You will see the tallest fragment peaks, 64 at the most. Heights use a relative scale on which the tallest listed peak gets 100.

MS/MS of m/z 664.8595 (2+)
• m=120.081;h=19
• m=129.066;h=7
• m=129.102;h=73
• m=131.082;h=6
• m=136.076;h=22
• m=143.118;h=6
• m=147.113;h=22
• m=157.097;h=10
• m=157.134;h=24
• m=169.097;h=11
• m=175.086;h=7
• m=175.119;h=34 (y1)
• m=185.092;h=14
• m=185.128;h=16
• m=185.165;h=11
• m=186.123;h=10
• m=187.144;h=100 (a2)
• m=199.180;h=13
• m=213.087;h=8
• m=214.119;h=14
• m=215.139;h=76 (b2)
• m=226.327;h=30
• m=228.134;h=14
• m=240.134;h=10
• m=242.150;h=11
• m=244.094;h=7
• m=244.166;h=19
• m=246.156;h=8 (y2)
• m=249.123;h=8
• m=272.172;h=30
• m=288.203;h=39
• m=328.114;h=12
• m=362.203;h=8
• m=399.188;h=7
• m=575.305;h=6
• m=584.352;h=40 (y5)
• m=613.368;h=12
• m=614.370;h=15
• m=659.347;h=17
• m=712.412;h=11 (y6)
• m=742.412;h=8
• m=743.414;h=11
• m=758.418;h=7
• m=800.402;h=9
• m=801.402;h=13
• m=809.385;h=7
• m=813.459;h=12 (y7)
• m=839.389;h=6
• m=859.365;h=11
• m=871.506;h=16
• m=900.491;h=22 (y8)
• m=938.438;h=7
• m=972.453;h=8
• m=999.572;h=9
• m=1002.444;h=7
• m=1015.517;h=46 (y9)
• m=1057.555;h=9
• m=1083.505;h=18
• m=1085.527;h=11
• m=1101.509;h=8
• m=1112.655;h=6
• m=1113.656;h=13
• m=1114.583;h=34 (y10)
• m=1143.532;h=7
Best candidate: TLVDSTQPLQAR
ID confidence: 99%
Also possible: none in contention
Calculated mass: 1327.7096 Da
Precursor error: -3.9 ppm
Explained intensity: 34%
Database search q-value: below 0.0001
Stretches of unproven order: T1-L2, P8-Q10

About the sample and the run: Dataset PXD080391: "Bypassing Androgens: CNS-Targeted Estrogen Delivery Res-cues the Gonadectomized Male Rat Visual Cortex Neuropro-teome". Sample source (organism): Rattus norvegicus. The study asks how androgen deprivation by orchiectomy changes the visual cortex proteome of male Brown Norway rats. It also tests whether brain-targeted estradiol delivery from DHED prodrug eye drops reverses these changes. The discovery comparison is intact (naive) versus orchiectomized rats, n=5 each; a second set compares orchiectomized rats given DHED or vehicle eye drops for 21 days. Recorded for this sample: strain: Brown Norway; material: visual cortex; treatment: orchiectomy. enzyme=trypsin. What were the spectra measured on? Orbitrap Exploris 480.